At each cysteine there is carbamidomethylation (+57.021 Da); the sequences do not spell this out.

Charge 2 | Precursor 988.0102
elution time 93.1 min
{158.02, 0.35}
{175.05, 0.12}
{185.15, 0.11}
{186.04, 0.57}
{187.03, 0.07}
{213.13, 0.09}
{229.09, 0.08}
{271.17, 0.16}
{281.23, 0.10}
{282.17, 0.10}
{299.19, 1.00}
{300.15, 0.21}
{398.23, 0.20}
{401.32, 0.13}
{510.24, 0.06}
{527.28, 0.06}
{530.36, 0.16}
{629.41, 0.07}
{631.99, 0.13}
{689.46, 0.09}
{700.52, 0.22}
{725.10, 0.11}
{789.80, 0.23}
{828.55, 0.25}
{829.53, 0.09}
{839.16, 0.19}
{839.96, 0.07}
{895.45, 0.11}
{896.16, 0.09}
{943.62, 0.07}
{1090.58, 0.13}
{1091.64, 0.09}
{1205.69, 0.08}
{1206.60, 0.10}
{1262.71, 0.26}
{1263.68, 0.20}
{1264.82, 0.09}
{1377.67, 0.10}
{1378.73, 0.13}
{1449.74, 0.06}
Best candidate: NALVEADGDFDKAVELLR
Confidence: 99%
Elemental formula: C86H139N23O30
Precursor error: +0.0 ppm
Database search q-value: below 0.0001
Organism: Mycolicibacterium smegmatis
Interpreted peaks: 299.19 (b3), 186.04 (b2), 158.02 (a2), 1262.71 (y11), 828.55 (y7), 700.52 (y6), 1263.68 (y11 isotope), 398.23 (b4), 839.16 (y15²⁺), 271.17 (a3 or y2-NH3), 530.36 (y4), 401.32 (y3), 631.99 (y11²⁺), 1090.58 (y9), 175.05 (y1), 725.10 (y13²⁺), 895.45 (y16²⁺), 282.17 (b3-NH3), 1377.67 (y12), 281.23 (b3-H2O), 829.53 (y7 isotope), 1091.64 (y9 isotope), 689.46 (y12²⁺), 1205.69 (y10), 629.41 (y5), 943.62 (y8), 510.24 (b5-NH3), 527.28 (b5)

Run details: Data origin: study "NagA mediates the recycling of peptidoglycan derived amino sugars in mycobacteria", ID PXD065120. Species sampled: Mycolicibacterium smegmatis. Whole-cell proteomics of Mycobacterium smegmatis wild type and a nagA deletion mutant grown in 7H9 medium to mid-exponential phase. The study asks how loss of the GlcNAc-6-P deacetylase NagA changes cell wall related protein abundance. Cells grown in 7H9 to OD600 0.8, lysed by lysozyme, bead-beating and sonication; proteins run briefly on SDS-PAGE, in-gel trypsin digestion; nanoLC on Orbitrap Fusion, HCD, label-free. The sample: material: whole cells; medium: Middlebrook 7H9; time: mid-exponential phase (OD600 0.8); genotype: nagA deletion mutant. The digesting enzyme was trypsin. Acquired on Orbitrap Fusion. Low-resolution MS/MS; allow 0.5 m/z on fragment masses.